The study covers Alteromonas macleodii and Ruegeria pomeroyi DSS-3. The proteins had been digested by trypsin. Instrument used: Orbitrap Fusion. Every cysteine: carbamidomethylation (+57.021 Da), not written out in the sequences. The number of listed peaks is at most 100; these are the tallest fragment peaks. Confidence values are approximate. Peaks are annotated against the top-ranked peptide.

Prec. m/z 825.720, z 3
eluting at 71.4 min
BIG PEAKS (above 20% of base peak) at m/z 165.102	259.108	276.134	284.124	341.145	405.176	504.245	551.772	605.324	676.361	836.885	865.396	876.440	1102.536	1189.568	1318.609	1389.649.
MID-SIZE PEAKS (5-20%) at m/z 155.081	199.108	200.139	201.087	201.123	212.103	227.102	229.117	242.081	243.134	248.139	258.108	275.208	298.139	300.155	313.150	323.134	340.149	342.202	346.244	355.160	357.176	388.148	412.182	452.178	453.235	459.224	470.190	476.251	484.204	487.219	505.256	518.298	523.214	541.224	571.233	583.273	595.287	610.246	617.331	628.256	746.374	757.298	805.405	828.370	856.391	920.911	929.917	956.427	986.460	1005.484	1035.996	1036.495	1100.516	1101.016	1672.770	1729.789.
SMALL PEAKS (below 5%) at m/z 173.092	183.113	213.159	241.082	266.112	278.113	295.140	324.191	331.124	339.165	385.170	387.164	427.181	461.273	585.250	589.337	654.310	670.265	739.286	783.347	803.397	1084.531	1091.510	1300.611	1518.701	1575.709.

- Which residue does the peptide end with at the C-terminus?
  K (lysine).

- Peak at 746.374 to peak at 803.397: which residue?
  gap=57.023; residue=glycine (G); residue mass=57.021

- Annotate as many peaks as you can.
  {"275.208": "y2 +KK", "346.244": "y3 +A", "461.273": "y4 +D", "518.298": "y5 +G", "605.324": "y6 +S", "676.361": "y7 +A", "805.405": "y8 +E", "876.440": "y9 +A", "1005.484": "y10 +E", "1102.536": "y11 +P", "551.772": "y11++", "1189.568": "y12 +S", "595.287": "y12++", "1318.609": "y13 +E", "1389.649": "y14 +A", "1518.701": "y15 +E", "1575.709": "y16 +G", "1672.770": "y17 +P", "836.885": "y17++", "1729.789": "y18 +G", "865.396": "y18++", "929.917": "y19++ +E", "986.460": "y20++ +L", "1035.996": "y21++ +V", "1100.516": "y22++ +E", "276.134": "b2 +FQ", "405.176": "b3 +E", "504.245": "b4 +V", "617.331": "b5 +L", "746.374": "b6 +E", "803.397": "b7 +G", "1084.531": "y11-H2O", "1300.611": "y13-H2O", "828.370": "y17-NH3++", "856.391": "y18-H2O++", "920.911": "y19-H2O++", "1091.510": "y22-H2O++", "259.108": "b2-NH3", "387.164": "b3-H2O", "388.148": "b3-NH3", "487.219": "b4-NH3", "248.139": "a2", "476.251": "a4", "589.337": "a5", "155.081": "internal GP", "173.092": "internal EA-CO", "199.108": "internal PE-CO", "200.139": "internal AK", "201.087": "internal EA", "201.123": "internal EV-CO", "212.103": "internal GPG", "213.159": "internal VL", "227.102": "internal PE", "229.117": "internal EV", "243.134": "internal LE", "258.108": "internal QE", "266.112": "internal EGP-H2O", "284.124": "internal EGP", "298.139": "internal PEA", "300.155": "internal LEG", "324.191": "internal EVL-H2O", "331.124": "internal ASGD", "339.165": "internal QEV-H2O", "341.145": "internal EGPG", "342.202": "internal EVL", "355.160": "internal PGEA", "357.176": "internal QEV", "385.170": "internal AESP", "427.181": "internal PEAE", "484.204": "internal PGEAE", "571.233": "internal PGEAES", "585.250": "internal PEAEAS", "1036.495": "y21++ isotope", "1101.016": "y22++ isotope"}

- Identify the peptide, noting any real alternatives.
  #1 FQEVLEGPGEAESPEAEASGDAKK - secure, 99%